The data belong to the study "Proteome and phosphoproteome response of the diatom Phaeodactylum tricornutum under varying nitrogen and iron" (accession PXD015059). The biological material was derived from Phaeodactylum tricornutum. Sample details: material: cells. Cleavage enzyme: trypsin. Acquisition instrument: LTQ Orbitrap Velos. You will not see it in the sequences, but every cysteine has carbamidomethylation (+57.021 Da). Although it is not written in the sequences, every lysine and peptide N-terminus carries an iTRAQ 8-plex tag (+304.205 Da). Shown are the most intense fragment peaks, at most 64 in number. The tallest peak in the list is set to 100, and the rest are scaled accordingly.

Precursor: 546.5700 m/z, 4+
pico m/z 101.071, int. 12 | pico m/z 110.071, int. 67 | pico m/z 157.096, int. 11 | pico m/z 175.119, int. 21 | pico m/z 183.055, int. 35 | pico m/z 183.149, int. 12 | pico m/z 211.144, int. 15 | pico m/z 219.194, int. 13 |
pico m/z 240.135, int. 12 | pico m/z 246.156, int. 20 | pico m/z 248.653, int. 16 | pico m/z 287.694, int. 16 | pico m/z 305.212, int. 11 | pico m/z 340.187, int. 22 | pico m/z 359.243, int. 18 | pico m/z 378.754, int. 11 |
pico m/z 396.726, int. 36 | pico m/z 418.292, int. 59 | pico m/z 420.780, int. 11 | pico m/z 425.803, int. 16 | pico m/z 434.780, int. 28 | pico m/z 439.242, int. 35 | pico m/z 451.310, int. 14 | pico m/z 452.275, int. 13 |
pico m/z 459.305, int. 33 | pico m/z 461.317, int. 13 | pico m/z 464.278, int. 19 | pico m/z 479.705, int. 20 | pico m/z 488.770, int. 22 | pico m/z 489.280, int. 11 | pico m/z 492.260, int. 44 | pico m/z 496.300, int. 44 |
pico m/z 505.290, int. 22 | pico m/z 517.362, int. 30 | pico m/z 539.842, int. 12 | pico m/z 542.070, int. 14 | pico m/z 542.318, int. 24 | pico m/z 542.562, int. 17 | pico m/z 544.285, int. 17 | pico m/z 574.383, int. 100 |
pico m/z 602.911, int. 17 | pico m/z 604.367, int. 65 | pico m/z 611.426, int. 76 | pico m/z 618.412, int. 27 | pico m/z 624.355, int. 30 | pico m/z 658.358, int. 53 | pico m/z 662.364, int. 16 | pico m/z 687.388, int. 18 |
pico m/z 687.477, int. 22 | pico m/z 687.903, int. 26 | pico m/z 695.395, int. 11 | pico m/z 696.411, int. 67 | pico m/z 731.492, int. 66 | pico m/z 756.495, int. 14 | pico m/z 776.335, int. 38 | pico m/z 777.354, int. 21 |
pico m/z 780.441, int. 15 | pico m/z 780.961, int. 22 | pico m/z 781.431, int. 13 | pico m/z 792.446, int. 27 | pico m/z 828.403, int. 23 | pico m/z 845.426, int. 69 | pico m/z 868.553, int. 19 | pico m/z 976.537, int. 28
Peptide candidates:
1. SIILHPLEPSPAQHLAR, near certain
Mods: only the fixed ones; Monoisotopic mass: 2182.2529 Da; Precursor mass error: -0.9 ppm; Intensity explained: 48%; Protein match: 116 kDa U5 small nuclear ribonucleoprotein component (PHATRDRAFT_45319, B7FX99); Residues: 959-975; Taxon: Phaeodactylum tricornutum
Assignments: y1 175.119, y2 246.156, y3 359.243, y4 496.300, y4++ 248.653, y5 624.355, y6 695.395, y7 792.446, y7++ 396.726, y9 976.537, y9++ 488.770, y12++ 658.358, y12+++ 439.242, b3 618.412, b4 731.492, b5 868.553, b5++ 434.780, b7++ 539.842, b8++ 604.367, b10++ 696.411, y10-H2O++ 544.285, p-H2O++++ 542.070, p-NH3++++ 542.318, int. PL-CO 183.149, int. PL 211.144, int. PLE 340.187, immonium Q 101.071, immonium H 110.071, intact tag 305.212